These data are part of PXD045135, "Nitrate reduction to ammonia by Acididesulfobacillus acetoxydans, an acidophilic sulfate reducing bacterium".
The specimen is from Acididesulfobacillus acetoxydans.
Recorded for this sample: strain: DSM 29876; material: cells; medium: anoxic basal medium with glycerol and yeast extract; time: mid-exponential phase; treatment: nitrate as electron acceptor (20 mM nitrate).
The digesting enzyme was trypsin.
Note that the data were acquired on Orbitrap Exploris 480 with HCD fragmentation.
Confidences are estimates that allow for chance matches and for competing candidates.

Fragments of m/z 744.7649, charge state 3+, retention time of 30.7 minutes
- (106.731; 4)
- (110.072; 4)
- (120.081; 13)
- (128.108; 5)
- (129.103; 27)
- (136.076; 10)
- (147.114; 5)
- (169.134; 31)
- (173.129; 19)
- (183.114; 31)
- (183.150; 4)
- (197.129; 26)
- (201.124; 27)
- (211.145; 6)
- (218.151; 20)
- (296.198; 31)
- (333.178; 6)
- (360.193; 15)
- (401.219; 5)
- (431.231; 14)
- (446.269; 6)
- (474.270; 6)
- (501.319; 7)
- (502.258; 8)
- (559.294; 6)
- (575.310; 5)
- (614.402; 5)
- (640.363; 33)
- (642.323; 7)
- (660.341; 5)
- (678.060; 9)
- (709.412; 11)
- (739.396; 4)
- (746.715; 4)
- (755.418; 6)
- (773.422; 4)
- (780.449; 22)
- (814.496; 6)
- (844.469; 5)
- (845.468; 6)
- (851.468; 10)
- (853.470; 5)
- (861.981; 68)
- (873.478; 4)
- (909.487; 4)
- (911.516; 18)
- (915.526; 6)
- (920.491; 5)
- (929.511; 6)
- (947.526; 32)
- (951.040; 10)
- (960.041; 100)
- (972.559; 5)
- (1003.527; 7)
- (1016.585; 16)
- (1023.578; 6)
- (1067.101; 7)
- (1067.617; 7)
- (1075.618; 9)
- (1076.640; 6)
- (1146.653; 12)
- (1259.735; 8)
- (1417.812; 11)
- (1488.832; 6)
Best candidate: VTLPVYAAGTLAKPFKELDAK (99%)
Modified residues: none
Elemental formula: C105H170N24O29
Precursor error: +7.3 ppm
Explained intensity: 83%
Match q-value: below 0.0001
Organism: Acididesulfobacillus acetoxydans
Measured neutral mass: 2231.273 Da
Residues the ladder does not order: G9-T10, P14-K16
Fragment assignments: 960.041 y18^2, 861.981 y16^2, 640.363 y18^3, 947.526 y8, 183.114 b2-H2O, 296.198 b3-H2O, 169.134 internal PV-CO, 129.103 y1-H2O, 201.124 b2, 197.129 internal PV, 780.449 y15^2, 218.151 y2, 173.129 a2, 911.516 y17^2, 1016.585 y19^2, 360.193 internal PVY, 431.231 internal PVYA, 120.081 imm. F, 1146.653 y10, 709.412 y13^2, 1417.812 y13, 136.076 imm. Y, 951.040 y18-H2O^2, 678.060 y19^3, 1075.618 y9, 1259.735 y11, 501.319 internal KPFK, 1067.101 y20^2, 474.270 y8^2, 1488.832 y14, 929.511 y8-H2O, 211.145 internal LP, 446.269 y4, 333.178 y3, 559.294 internal PVYAAG, 147.114 y1, 853.470 y16-NH3^2, 575.310 y5, 183.150 internal LP-CO